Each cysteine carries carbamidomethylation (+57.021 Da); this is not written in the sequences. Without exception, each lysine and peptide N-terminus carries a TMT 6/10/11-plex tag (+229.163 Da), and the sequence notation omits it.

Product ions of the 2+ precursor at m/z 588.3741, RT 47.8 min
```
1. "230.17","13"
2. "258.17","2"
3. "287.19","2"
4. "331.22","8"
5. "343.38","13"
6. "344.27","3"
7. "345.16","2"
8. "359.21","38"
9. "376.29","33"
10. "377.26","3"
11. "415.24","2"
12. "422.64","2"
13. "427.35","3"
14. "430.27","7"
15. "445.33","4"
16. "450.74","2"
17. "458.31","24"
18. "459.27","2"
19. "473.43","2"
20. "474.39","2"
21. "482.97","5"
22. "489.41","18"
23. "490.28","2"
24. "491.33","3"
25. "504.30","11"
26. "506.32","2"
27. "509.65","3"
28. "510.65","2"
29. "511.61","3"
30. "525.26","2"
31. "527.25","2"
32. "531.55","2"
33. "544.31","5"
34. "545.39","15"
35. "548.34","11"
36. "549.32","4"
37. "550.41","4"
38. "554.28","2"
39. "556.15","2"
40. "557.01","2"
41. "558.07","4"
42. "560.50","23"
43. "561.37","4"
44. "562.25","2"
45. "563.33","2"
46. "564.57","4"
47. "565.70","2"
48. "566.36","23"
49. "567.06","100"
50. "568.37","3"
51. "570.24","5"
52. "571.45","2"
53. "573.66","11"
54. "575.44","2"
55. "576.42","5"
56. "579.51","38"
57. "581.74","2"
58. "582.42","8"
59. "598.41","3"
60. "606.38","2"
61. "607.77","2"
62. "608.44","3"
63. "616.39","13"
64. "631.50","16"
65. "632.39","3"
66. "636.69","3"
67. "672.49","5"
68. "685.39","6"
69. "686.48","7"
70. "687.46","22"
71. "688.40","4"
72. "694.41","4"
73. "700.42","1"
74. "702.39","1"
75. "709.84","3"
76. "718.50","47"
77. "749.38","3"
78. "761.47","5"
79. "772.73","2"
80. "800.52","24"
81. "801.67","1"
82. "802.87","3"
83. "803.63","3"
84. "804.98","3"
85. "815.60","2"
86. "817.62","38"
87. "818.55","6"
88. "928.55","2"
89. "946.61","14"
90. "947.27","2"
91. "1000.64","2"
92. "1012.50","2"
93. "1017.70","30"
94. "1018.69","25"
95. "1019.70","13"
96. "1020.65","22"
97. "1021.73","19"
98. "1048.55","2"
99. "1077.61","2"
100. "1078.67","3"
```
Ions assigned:
376.29	y1 +K
489.41	y2 +L
560.50	y3 +A
631.50	y4 +A
718.50	y5 +S
817.62	y6 +V
359.21	b1 +E
458.31	b2 +V
545.39	b3 +S
616.39	b4 +A
687.46	b5 +A
800.52	b6 +L
598.41	b4-H2O
331.22	a1
430.27	a2
579.51	precursor-H2O++
377.26	y1 13C
459.27	b2 13C
490.28	y2 13C
561.37	y3 13C
632.39	y4 13C
688.40	b5 13C
801.67	b6 13C
818.55	y6 13C
Rank 1: EVSAALK
Probability correct: 99%
Mods: only the fixed ones
Elemental formula: C47[13C]8H96N10[15N]2O15
Calculated monoisotopic mass: 1174.7327 Da
Cleavages seen: 6 of 6
Protein match: Glutamyl-tRNA(Gln) amidotransferase subunit A, mitochondrial (QRSL1, Q9H0R6)
Location: 8-14
Taxon: Homo sapiens
Measured neutral mass: 1174.734 Da
Order not shown by the fragments: none

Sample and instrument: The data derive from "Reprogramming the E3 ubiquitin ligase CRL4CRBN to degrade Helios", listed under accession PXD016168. The sample was obtained from Homo sapiens. Sample details: run type: fraction series; strain: Jurkat; material: cells; health: T-cell acute lymphoblastic leukemia cell line; time: 4 hours; tmt channels: vehicle (DMSO) x3, ALV1 1 µM, ALV2 1 µM; fraction: 22. Digestion: trypsin. The mass spectrometer used was Orbitrap Fusion Lumos, with CID as the fragmentation method. Fragments were measured at unit resolution, so match them within 0.5 m/z.